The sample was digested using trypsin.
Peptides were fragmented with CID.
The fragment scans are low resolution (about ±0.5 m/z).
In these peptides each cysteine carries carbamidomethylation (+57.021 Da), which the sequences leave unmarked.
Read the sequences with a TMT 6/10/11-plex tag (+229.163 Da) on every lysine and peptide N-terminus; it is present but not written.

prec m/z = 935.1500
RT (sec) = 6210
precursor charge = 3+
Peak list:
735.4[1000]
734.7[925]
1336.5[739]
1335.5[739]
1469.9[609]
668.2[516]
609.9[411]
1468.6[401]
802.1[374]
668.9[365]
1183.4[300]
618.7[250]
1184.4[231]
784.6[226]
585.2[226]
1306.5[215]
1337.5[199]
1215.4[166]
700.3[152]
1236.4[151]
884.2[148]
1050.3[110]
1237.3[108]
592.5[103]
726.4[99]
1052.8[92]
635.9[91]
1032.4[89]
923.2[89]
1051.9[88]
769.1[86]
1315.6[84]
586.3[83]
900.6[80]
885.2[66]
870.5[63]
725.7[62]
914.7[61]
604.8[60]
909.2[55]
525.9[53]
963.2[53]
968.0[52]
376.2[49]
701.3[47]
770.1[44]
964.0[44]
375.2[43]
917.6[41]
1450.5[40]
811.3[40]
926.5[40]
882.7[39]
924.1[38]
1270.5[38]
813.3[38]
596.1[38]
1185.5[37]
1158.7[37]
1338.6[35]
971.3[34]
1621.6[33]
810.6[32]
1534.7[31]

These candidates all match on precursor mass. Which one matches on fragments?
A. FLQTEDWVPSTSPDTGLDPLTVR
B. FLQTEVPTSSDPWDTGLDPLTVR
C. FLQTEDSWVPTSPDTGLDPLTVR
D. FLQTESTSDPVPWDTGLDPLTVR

Option C, FLQTEDSWVPTSPDTGLDPLTVR.

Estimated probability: 99%
Fragment ions:
| m/z | ion |
|---|---|
| 375.2 | y3 |
| 585.2 | y5 |
| 700.3 | y6 |
| 813.3 | y7 |
| 971.3 | y9 |
| 1183.4 | y11 |
| 592.5 | y11++ |
| 1270.5 | y12 |
| 635.9 | y12++ |
| 1468.6 | y14 |
| 734.7 | y14++ |
| 784.6 | y15++ |
| 1050.3 | b7 |
| 1236.4 | b8 |
| 618.7 | b8++ |
| 1335.5 | b9 |
| 668.2 | b9++ |
| 1052.8 | b17++ |
| 1158.7 | b19++ |
| 1215.4 | b20++ |
| 1315.6 | b22++ |
| 1032.4 | b7-H2O |
| 802.1 | b12-H2O++ |
| 1306.5 | b22-H2O++ or b22-NH3++ |
| 586.3 | y5 isotope |
| 1184.4 | y11 isotope |
| 1237.3 | b8 isotope |
| 1336.5 | b9 isotope |